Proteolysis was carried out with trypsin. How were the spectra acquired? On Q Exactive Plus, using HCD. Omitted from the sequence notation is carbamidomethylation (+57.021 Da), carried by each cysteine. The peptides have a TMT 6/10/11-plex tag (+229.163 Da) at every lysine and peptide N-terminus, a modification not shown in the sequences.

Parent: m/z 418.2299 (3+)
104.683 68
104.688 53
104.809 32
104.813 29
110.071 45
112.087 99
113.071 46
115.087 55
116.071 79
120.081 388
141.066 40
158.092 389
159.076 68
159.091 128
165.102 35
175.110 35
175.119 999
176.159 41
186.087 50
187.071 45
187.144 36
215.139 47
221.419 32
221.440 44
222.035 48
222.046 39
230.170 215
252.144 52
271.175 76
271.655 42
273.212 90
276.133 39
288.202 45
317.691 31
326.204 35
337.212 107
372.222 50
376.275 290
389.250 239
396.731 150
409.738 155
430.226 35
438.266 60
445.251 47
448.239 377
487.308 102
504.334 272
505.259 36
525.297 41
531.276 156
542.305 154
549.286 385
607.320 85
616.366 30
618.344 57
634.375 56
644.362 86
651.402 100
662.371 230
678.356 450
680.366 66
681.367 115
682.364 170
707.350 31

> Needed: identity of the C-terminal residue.
Arginine (R)

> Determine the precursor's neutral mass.
First m/z − 1.00728, then × 3: 1251.668 Da.

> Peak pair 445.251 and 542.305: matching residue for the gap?
Gap: 97.054 | Match: proline (P) | Residue mass: 97.053

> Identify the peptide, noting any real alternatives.
* AHSWPGNVR - 95%

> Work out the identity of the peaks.
m/z 175.119: y1
m/z 158.092: y1-NH3
m/z 230.170: tag ion
m/z 531.276: b8-NH3^2+
m/z 542.305: y5
m/z 159.091: W immonium
m/z 112.087: R-NH3 immonium
m/z 273.212: a1
m/z 438.266: b2
m/z 445.251: y4
m/z 110.071: H immonium
m/z 271.655: y5^2+
m/z 525.297: b3